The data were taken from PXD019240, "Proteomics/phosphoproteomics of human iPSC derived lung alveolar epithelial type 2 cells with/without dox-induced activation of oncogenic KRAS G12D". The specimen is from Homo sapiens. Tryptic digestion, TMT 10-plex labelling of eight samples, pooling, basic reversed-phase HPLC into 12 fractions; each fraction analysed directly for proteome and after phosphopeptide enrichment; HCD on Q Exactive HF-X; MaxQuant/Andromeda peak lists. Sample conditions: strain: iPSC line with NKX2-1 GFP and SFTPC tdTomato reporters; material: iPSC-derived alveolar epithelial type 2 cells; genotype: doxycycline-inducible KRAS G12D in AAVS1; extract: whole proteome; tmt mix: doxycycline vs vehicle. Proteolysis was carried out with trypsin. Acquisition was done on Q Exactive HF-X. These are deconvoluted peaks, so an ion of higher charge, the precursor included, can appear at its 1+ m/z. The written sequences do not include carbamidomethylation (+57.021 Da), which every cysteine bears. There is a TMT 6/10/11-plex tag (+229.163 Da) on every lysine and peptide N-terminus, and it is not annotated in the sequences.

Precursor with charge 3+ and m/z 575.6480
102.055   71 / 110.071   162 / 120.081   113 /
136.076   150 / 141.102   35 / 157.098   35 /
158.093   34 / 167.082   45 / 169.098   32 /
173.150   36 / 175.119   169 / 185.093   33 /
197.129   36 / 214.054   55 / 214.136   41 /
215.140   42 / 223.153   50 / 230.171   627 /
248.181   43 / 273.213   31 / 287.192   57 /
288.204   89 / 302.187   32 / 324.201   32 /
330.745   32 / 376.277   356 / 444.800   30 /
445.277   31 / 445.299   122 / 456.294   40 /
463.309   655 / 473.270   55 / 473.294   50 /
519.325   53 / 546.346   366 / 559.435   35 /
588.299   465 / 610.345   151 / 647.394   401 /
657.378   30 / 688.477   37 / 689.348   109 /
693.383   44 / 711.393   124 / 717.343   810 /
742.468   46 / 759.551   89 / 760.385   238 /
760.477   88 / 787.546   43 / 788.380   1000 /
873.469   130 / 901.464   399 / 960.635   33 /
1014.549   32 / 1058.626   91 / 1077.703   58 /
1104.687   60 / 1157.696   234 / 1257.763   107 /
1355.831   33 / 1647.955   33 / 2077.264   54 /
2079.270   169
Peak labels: 376.277 y1 +K | 463.309 y2 +S | 610.345 y3 +M(+15.99) | 711.393 y4 +T | 287.192 b1 +G | 473.270 b2 +W | 588.299 b3 +D | 717.343 b4 +E | 788.380 b5 +A | 901.464 b6 +L | 1014.549 b7 +L | 445.299 y2-H2O | 223.153 y2-H2O 2+ | 546.346 y3-CH4SO | 647.394 y4-CH4SO | 693.383 y4-H2O | 760.477 y5-CH4SO | 445.277 a2 | 689.348 a4 | 760.385 a5 | 873.469 a6 | 197.129 int LT-H2O | 215.140 int LT | 102.055 immonium E | 230.171 whole tag
Interpretation: GWDEALLTM(+15.99)SK
Est. probability: 0.99
PTMs: oxidation on M9; Mass error: +0.1 ppm; Share of listed intensity explained: 72%; From protein: Peptidyl-prolyl cis-trans isomerase FKBP3 (FKBP3, Q00688); Taxon: Homo sapiens